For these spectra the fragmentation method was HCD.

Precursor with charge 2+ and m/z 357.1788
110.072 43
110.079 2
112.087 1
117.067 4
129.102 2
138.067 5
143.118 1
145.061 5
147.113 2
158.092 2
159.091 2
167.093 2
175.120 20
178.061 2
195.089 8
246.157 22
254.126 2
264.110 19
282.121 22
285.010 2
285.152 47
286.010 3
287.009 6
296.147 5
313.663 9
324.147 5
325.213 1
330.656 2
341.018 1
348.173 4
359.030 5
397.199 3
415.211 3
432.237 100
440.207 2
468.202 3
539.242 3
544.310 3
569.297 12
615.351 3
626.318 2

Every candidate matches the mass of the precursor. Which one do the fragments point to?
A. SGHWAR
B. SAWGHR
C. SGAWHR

Option: A; peptide: SGHWAR. Matched b and y fragment ions: 11 for A, 4 for B and 7 for C.

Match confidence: secure, 98%
Fragment annotation:
110.07 → immonium H
112.09 → immonium R-NH3
117.07 → a2+
145.06 → b2+
158.09 → y1-NH3+
159.09 → immonium W
167.09 → internal GH-CO
175.12 → y1+
195.09 → internal GH
246.16 → y2+
254.13 → a3+
264.11 → b3-H2O+
282.12 → b3+
285.15 → y4++
313.66 → y5++
324.15 → internal HW
348.17 → parent-H2O++
415.21 → y3-NH3+
432.24 → y3+
440.21 → a4+
468.20 → b4+
539.24 → b5+
569.30 → y4+
626.32 → y5+